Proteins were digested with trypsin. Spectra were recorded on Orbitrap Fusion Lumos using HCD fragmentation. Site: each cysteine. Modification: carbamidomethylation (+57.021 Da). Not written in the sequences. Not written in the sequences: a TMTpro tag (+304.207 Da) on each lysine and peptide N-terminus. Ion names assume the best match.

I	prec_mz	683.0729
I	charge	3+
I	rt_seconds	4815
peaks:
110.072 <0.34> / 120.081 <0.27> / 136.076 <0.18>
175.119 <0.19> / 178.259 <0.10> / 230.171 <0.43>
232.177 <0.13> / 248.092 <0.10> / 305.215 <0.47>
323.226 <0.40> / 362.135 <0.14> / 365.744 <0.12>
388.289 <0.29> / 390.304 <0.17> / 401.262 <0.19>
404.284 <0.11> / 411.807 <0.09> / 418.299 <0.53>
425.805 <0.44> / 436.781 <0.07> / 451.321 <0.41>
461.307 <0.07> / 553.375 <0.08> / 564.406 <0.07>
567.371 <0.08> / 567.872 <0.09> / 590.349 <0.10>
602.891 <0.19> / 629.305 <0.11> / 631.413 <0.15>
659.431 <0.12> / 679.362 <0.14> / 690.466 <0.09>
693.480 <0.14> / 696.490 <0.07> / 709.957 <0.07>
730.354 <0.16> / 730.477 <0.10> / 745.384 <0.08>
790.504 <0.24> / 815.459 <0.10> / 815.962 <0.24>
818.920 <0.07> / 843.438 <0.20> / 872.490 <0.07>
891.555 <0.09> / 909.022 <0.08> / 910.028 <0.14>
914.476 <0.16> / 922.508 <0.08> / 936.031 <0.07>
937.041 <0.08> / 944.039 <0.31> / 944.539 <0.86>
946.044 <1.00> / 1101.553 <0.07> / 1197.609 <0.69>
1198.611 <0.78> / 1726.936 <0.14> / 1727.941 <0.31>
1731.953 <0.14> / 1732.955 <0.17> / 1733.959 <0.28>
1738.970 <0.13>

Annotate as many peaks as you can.
y1 +R = 175.119 | y5 = 629.305 | y6 +T = 730.354 | y7 +L = 843.438 | y8 +A = 914.476 | y10 +PW = 1197.609 | y11^2+ +K = 815.459 | b1 +L = 418.299 | b2^2+ +K = 425.805 | b4^2+ +PW = 567.371 | b5^2+ +A = 602.891 | b6^2+ +L = 659.431 | b7^2+ +T = 709.957 | b11^2+ = 937.041 | a1 = 390.304 | Imm-F = 120.081 | Imm-Y = 136.076 | tag ion = 305.215 | b4^2+ iso1 = 567.872 | y10 iso1 = 1198.611

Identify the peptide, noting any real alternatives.
* LKPWALTFSYGR [99%]

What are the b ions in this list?
b1, b2, b4, b5, b6, b7 and b11.

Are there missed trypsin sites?
No missed sites.

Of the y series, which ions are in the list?
y1, y5, y6, y7, y8, y10 and y11.

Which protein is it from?
Fructose-bisphosphate aldolase A (Aldoa, P05064), residues 293 to 304 (not unique: other genes encoding it, 2).